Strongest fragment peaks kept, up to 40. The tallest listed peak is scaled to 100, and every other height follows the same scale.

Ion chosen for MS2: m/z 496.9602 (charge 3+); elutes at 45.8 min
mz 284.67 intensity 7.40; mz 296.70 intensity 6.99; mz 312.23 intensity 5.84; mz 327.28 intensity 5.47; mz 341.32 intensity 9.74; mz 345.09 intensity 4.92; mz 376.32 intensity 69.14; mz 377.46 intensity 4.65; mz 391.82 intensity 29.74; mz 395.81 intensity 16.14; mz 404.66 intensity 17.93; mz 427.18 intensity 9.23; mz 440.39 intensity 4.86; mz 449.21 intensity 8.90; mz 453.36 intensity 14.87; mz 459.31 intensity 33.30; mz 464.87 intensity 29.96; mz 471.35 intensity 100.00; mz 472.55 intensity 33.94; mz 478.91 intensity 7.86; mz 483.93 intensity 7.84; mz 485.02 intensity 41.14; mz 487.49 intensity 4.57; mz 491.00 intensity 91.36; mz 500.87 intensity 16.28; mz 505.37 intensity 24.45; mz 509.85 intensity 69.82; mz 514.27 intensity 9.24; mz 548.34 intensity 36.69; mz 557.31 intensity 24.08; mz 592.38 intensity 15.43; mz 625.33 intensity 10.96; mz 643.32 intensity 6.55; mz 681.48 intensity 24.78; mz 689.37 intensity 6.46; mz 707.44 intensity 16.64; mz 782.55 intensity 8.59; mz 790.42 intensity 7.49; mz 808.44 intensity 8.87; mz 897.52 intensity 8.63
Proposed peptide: (ac)-AK(tmt)PLTDSEK(tmt) (prob. 0.99)
Chemical formula: C60[13C]8H115N13[15N]2O21; Error: -0.9 ppm; Bonds covered: 8 of 8; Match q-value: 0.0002; Protein: Glycogen phosphorylase, brain form (PYGB, P11216); Residues: 2-10; Organism: Homo sapiens; Stretches of unproven order: none
Peak assignments: 471.35 -> b2; 491.00 -> precursor-18(3+); 509.85 -> y7(2+); 376.32 -> y1; 548.34 -> b8-18(2+); 459.31 -> y8(3+); 391.82 -> b5(2+); 681.48 -> b4; 505.37 -> y2; 557.31 -> b8(2+); 404.66 -> y5(2+); 707.44 -> y4; 500.87 -> y7-18(2+); 395.81 -> y5-18(2+); 592.38 -> y3; 453.36 -> b2-18; 341.32 -> b4(2+); 449.21 -> b6(2+); 808.44 -> y5; 897.52 -> b6; 782.55 -> b5; 483.93 -> b7-18(2+); 790.42 -> y5-18; 284.67 -> b3(2+); 296.70 -> y3(2+); 689.37 -> y4-18; 440.39 -> b6-18(2+); 377.46 -> y1 13C; 487.49 -> y2-18

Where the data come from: The sample was obtained from Homo sapiens. Experimental condition: fraction: 17. Peptides were generated by digestion with trypsin. Data were collected with CID fragmentation on Orbitrap Fusion Lumos. Fragment tolerance: 0.5 m/z.